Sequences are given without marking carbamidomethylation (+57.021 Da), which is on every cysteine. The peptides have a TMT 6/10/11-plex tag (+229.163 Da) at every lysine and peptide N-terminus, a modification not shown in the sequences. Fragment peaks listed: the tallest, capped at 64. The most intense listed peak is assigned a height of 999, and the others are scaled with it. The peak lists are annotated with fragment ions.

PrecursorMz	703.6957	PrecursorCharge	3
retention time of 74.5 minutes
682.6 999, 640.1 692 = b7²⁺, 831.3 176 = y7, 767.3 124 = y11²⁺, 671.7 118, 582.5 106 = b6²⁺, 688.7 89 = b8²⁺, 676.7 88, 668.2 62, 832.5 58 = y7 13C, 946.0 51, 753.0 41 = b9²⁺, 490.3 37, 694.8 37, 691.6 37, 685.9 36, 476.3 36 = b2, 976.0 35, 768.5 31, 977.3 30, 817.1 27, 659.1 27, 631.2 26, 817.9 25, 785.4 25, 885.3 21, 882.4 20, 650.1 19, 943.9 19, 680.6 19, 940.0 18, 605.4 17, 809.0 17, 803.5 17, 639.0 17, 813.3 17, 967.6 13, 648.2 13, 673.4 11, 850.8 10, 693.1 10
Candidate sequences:
* MDTNKDDPELM(ox)LGR, probability 99%
Mods: oxidation on M11
Chemical formula: C82[13C]8H151N21[15N]2O30S2
Share of listed intensity explained: 40%
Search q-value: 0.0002
From protein: Serine/threonine-protein kinase mTOR (MTOR, P42345)
Protein positions: 1467-1480
Precursor neutral mass: 2108.065 Da
Order not shown by the fragments: M1-D2, N4-D6, L10-R14

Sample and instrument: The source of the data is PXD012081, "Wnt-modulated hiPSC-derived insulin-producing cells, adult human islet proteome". Organism of origin: Homo sapiens. Sample details: run type: fraction series; material: hiPSC-derived pancreatic endocrine cells and adult pancreatic islets (mixed in TMT pool); extract: basic pH reversed-phase peptide fraction. Proteolytic enzyme: trypsin. Recorded with CID fragmentation (instrument: Orbitrap Fusion). Fragment m/z values are accurate only to about 0.5.